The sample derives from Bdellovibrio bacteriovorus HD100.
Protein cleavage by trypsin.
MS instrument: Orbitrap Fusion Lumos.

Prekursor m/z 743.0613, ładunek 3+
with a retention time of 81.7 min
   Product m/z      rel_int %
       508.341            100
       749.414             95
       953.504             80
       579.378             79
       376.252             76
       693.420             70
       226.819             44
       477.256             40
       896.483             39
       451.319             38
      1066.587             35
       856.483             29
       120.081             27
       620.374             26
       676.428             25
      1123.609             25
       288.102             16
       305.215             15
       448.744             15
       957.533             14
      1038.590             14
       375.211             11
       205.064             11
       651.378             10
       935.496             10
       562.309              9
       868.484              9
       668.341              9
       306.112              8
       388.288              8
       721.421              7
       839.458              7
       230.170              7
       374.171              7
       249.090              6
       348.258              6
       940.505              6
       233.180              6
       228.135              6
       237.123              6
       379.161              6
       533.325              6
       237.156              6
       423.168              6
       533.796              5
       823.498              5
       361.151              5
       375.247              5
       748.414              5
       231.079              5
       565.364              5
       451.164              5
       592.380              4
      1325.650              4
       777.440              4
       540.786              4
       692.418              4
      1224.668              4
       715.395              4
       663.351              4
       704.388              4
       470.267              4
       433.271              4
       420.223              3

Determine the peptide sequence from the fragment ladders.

For precursor m/z 743.0613 and charge 3+: neutral mass 2226.162 Da.

The y ladder begins at 19.018 (water plus a proton) and is read from the C-terminus:
y1 451.319: +432.301 = K(+304.21)
y2 508.341: +57.022 = G
y3 579.378: +71.037 = A
y4 693.420: +114.042 = N
y5 856.483: +163.063 = Y
y6 957.533: +101.050 = T
The gap from the last y ion to the whole peptide (MH+) is 1269.64, which corresponds to an unassigned stretch

For the b series, read from the N-terminus and start from a proton (1.007):
b1 376.252: +375.245 = A with the terminal +304.21
b3 620.374: +244.122 = possibly F + P, or L/I + M (order not shown)
b4 749.414: +129.040 = E
b5 896.483: +147.069 = F
b6 953.504: +57.021 = G
b7 1066.587: +113.083 = L/I
b8 1123.609: +57.022 = G

Joining the ladders at b 1123.609 and y 957.533: 147.03 = M(+15.99)

The steps fix (tmtpro)-A(244.122 Da)EFGLGM(ox)TYNAGK(tmtpro), where a mass stands for residues that they leave open. Each L may be isoleucine.

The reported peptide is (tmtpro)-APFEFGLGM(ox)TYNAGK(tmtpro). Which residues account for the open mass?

244.122: PF, 244.121 by calculation
Total: 2226.164 Da calculated, 2226.162 Da from the precursor.

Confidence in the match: firm
Matched peaks: y1 at 451.319 | y2 at 508.341 | y3 at 579.378 | y4 at 693.420 | y5 at 856.483 | y6 at 957.533 | b1 at 376.252 | b3 at 620.374 | b4 at 749.414 | b5 at 896.483 | b6 at 953.504 | b7 at 1066.587 | b8 at 1123.609 | y5-NH3 at 839.458 | y6-NH3 at 940.505 | y6-H2O^2 at 470.267 | b6-H2O at 935.496 | a1 at 348.258 | a3 at 592.380 | a4 at 721.421 | a5 at 868.484 | a7 at 1038.590 | internal GM(ox) at 205.064 | internal GLG at 228.135 | internal M(ox)T-H2O at 231.079 | internal M(ox)T at 249.090 | internal GM(ox)T-H2O at 288.102 | internal GM(ox)T at 306.112 | internal TYN-H2O at 361.151 | internal PFE at 374.171 | internal TYN at 379.161 | immonium F at 120.081 | cleaved tag at 305.215